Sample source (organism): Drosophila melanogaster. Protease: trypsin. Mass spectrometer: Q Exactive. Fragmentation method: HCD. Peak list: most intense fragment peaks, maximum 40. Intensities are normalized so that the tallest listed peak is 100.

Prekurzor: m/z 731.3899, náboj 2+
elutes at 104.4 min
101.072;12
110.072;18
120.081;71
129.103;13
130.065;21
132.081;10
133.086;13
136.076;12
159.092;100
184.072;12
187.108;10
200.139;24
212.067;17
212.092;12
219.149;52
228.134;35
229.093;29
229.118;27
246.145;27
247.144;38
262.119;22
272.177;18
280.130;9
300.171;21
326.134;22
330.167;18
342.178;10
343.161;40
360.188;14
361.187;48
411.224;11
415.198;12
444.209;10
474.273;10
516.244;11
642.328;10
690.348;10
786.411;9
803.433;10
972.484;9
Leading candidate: VFNLTDLWINNL
Chance of being right: 0.99
Lower-ranked matches: none
PTMs: none | Formula: C69H104N16O19 | Bonds covered: 7 of 11 | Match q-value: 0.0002 | Measured neutral mass: 1460.765 Da | Termini: one end was not made by the enzyme
Annotated peaks: 120.08 immonium F; 159.09 immonium W; 219.15 a2; 228.13 y2-H2O; 229.09 internal NN; 229.12 y2-NH3; 246.15 y2; 247.14 b2; 262.12 internal FN; 272.18 internal LW-CO; 300.17 internal LW; 330.17 internal LTD; 342.18 y3-H2O; 343.16 y3-NH3; 360.19 y3; 361.19 b3; 415.20 internal DLW; 444.21 internal NLTD; 474.27 b4; 516.24 internal TDLW; 642.33 y5-NH3; 690.35 b6; 786.41 b7-NH3; 803.43 b7; 972.48 b8-NH3